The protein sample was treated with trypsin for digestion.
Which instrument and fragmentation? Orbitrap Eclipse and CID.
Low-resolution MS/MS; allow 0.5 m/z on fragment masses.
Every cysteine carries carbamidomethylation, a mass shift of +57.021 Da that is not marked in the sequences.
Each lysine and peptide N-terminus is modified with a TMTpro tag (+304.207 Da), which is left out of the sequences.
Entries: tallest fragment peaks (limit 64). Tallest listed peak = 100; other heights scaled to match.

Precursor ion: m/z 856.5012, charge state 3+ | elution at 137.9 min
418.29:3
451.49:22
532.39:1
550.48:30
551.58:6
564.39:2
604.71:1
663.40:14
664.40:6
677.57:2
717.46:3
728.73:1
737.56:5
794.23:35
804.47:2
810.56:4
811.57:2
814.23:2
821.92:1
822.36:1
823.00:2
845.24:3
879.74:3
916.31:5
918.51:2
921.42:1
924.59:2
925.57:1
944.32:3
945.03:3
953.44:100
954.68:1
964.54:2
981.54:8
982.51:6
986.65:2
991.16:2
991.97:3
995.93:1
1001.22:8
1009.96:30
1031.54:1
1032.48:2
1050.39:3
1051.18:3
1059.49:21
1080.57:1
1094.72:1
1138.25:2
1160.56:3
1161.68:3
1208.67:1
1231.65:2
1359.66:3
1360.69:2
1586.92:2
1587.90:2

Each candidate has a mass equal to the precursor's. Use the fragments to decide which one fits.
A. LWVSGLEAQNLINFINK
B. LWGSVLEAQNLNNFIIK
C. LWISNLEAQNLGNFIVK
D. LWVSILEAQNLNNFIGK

Option: C; peptide: LWISNLEAQNLGNFIVK.

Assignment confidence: confident, 99%
Matched peaks: y1 (451.49), y2 (550.48), y3 (663.40), y4 (810.56), y6 (981.54), y8 (1208.67), b1 (418.29), b3 (717.46), b7 (1160.56), b8 (1231.65), b9 (1359.66), b10++ (737.56), b11++ (794.23), b13++ (879.74), b14++ (953.44), b15++ (1009.96), b16++ (1059.49), y2 isotope (551.58), y3 isotope (664.40), y4 isotope (811.57), b9 isotope (1360.69)